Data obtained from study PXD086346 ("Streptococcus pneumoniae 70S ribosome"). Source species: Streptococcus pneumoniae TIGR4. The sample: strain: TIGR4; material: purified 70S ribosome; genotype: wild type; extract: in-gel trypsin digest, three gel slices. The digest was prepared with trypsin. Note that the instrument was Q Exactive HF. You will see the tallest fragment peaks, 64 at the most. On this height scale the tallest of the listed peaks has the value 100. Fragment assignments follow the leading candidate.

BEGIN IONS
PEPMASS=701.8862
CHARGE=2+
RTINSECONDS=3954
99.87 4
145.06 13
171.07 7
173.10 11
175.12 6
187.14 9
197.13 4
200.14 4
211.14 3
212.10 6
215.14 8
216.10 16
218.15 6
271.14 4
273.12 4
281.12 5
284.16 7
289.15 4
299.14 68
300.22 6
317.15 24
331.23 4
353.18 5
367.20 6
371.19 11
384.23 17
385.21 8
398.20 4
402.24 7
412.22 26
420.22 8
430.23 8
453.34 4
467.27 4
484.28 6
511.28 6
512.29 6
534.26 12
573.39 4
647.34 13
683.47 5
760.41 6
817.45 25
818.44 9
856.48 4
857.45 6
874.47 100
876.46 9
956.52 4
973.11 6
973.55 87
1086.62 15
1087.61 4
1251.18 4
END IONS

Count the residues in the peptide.
It contains 15 residues.

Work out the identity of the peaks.
y9 (874.47) | y10 (973.55) | b4-H2O (299.14) | b5-H2O (412.22) | y8 (817.45) | b4 (317.15) | b3 (216.10) | y11 (1086.62) | y6 (647.34) | b2 (145.06) | y5 (534.26) | internal TI-CO (187.14) | b5 (430.23) | internal TI (215.14) | y4 (420.22) | y1 (175.12) | y9-NH3 (857.45) | b6-H2O (511.28) | y9-H2O (856.48) | internal TI-H2O (197.13) | y10-NH3 (956.52) | internal NGT (273.12)

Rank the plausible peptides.
SGATIVGGLLNGTSR
How sure: near certain

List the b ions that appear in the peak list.
b2, b3, b4 and b5.